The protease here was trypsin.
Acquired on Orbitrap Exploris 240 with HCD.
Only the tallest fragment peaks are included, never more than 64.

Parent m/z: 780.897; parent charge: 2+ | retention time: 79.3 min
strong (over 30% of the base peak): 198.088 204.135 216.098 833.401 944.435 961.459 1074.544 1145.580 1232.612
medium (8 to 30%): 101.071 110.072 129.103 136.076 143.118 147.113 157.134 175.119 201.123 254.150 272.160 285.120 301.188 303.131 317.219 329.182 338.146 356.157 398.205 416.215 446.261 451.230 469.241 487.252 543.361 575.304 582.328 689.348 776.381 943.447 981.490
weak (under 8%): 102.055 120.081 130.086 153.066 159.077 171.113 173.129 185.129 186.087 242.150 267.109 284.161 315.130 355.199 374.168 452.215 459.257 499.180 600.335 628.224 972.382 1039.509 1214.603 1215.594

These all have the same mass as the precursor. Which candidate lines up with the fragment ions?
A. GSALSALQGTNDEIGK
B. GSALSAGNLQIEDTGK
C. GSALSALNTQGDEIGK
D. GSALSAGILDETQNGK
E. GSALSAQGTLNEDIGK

GSALSALQGTNDEIGK, option A. Matched b and y ion counts: 15 for A, 9 for B, 13 for C, 9 for D and 10 for E.

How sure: high
Fragment matches: 101.071 immonium Q, 102.055 immonium E, 129.103 y1-H2O, 130.086 y1-NH3, 143.118 IG-CO internal, 147.113 y1, 157.134 AL-CO internal, 159.077 SA internal, 171.113 IG internal, 173.129 LS-CO internal, 185.129 AL internal, 186.087 QG internal, 198.088 b3-H2O, 201.123 LS internal, 204.135 y2, 216.098 b3, 242.150 LQ internal, 254.150 SAL-H2O internal, 272.160 SAL internal, 301.188 a4, 317.219 y3, 329.182 b4, 398.205 b5-H2O, 416.215 b5, 446.261 y4, 459.257 a6, 469.241 b6-H2O, 487.252 b6, 582.328 b7-H2O, 600.335 b7, 776.381 y7, 833.401 y8, 943.447 y9-H2O, 944.435 y9-NH3, 961.459 y9, 1074.544 y10, 1145.580 y11, 1214.603 y12-H2O, 1215.594 y12-NH3, 1232.612 y12